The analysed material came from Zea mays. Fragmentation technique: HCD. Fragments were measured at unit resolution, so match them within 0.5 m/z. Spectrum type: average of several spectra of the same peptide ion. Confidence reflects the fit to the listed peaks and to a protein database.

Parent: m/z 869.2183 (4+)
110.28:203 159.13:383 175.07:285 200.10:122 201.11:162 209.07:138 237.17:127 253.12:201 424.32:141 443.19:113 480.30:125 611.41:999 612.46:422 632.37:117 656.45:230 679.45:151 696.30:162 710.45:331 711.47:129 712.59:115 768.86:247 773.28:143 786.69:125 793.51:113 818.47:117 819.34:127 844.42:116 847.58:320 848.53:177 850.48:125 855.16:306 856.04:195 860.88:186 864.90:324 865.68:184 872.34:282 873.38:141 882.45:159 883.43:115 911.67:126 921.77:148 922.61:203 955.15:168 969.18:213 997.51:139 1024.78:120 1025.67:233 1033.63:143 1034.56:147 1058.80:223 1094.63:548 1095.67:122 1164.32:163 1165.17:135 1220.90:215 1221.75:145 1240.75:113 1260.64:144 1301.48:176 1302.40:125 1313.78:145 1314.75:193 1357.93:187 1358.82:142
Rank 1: LSQFC[Carbamidomethyl]HVPVENILN[Deamidated]IHDVPNLWHVPLILR - 0.75; or LSQFC[Carbamidomethyl]HVPVEN[Deamidated]ILNIHDVPNLWHVPLILR - 0.15
Peak annotations for the leading candidate:
175.07: y1+
611.41: y5+
710.45: y6+
847.58: y7+
424.32: y7++
1033.63: y8+
1260.64: y10+
679.45: y11++
855.16: y14++
911.67: y15++
969.18: y16++
1025.67: y17++
201.11: b2+
773.28: b6+
872.34: b7+
656.45: b11++
844.42: a7+
864.90: precursor-H2O++++
159.13: W immonium
612.46: y5+ isotope
711.47: y6+ isotope
848.53: y7+ isotope
873.38: b7+ isotope